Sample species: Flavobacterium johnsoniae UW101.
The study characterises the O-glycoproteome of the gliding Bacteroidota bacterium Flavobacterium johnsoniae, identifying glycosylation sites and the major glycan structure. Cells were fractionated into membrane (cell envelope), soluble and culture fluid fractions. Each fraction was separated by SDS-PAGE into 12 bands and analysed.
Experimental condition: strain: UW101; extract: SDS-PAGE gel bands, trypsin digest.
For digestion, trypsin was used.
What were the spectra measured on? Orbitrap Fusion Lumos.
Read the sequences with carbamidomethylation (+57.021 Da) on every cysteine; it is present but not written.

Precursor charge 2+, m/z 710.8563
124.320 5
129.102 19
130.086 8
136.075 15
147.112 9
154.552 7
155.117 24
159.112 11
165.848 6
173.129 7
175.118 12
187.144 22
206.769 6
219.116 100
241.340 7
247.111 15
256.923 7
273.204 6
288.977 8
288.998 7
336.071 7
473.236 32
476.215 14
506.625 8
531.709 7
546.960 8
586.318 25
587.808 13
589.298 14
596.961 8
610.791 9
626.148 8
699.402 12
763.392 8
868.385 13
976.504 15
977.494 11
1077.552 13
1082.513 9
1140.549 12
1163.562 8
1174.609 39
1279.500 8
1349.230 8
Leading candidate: M[+15.9949]VPTNYLIGPDGK
Confidence in the match: 99%
Runners-up: none
Error: -6.2 ppm; Backbone bonds with an ion: 7 of 12; Protein: Alkyl hydroperoxide reductase/ Thiol specific antioxidant/ Mal allergen (Fjoh_2011, A5FIC8); Location: 344-356; Organism: Flavobacterium johnsoniae
Peak annotations: 147.112 -> y1, 473.236 -> y5, 586.318 -> y6, 699.402 -> y7, 976.504 -> y9, 1077.552 -> y10, 1174.609 -> y11, 587.808 -> y11²⁺, 247.111 -> b2, 129.102 -> y1-H2O, 130.086 -> y1-NH3, 219.116 -> a2, 476.215 -> internal PTNY, 589.298 -> internal PTNYL, 136.075 -> Y immonium